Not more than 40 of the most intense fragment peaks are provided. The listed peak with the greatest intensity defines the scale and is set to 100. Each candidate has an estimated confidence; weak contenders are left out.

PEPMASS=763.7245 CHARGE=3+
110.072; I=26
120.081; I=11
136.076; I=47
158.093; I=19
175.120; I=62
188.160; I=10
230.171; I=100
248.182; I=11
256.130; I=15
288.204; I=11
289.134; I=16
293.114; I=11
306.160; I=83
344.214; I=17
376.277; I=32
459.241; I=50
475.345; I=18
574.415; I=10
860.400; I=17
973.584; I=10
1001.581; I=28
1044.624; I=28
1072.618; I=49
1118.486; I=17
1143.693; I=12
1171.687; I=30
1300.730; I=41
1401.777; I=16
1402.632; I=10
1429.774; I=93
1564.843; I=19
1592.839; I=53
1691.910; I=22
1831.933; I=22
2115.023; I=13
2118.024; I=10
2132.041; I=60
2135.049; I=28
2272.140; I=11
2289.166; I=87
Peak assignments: imm. Y at 136.08, y1-NH3 at 158.09, y1 at 175.12, intact tag at 230.17, y2-NH3 at 289.13, internal EY at 293.11, y2 at 306.16, b1 at 344.21, b2 at 459.24, y6 at 860.40, a5 at 973.58, b5 at 1001.58, a6 at 1044.62, b6 at 1072.62, y8 at 1118.49, a7 at 1143.69, b7 at 1171.69, b8 at 1300.73, a9 at 1401.78, y11 at 1402.63, b9 at 1429.77, a10 at 1564.84, b10 at 1592.84, b11 at 1691.91, p at 2289.17
Candidate peptides:
- (+229.16)-NDAK(+229.16)NAVEEYVYEMR | almost certain
Mods: a TMT 6/10/11-plex tag on the N-terminus and a TMT 6/10/11-plex tag on K4; Formula: C94[13C]8H159N23[15N]2O32S; Precursor error: +0.2 ppm; Bonds covered: 12 of 14; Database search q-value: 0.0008; From protein: Heat shock 70 kDa protein 4 (HSPA4, P34932); Protein's organism: Homo sapiens; Precursor neutral mass: 2288.152 Da; Residues the ladder does not order: A3-K4, Y12-E13

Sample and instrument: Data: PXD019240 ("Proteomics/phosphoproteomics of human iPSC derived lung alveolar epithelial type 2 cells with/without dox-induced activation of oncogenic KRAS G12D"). The biological source of the sample is Homo sapiens. Recorded for this sample: strain: iPSC line with NKX2-1 GFP and SFTPC tdTomato reporters; material: iPSC-derived alveolar epithelial type 2 cells; genotype: doxycycline-inducible KRAS G12D in AAVS1; extract: whole proteome; tmt mix: doxycycline vs vehicle. Enzyme: trypsin. Acquisition was done on Q Exactive HF-X. These are deconvoluted peaks, so an ion of higher charge, the precursor included, can appear at its 1+ m/z.